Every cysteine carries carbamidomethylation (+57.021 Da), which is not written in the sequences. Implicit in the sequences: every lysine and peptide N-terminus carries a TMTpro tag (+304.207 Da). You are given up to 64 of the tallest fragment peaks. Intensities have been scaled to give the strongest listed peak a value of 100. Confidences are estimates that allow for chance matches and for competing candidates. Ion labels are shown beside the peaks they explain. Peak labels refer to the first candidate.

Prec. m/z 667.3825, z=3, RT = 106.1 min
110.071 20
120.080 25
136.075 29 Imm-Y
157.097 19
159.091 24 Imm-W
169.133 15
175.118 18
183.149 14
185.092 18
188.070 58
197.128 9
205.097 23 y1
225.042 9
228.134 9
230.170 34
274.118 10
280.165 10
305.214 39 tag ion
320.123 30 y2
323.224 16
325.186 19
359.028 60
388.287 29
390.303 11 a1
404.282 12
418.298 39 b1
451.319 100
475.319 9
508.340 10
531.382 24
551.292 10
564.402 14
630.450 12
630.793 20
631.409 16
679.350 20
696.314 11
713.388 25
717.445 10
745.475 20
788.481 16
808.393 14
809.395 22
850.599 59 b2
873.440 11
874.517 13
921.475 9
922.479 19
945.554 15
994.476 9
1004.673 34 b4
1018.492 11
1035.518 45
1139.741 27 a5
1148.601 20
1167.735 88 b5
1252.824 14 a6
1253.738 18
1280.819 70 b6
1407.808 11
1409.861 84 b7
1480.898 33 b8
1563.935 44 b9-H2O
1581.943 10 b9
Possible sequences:
1) LKPGYLEATVDW: confident
Formula: C82[13C]14H148N16[15N]4O25; Theoretical neutral mass: 1999.1276 Da; Mass error: -0.9 ppm; Cleavages seen: 10 of 11; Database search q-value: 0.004; Cleavage: one end was not made by the enzyme; Order not shown by the fragments: P3-G4

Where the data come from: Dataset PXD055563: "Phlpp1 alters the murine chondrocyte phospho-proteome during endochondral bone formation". The material is from Mus musculus. Experimental condition: material: chondrocytes; extract: total protein (unenriched); fraction: 01. The digest was prepared with trypsin. The instrument was Orbitrap Fusion Lumos.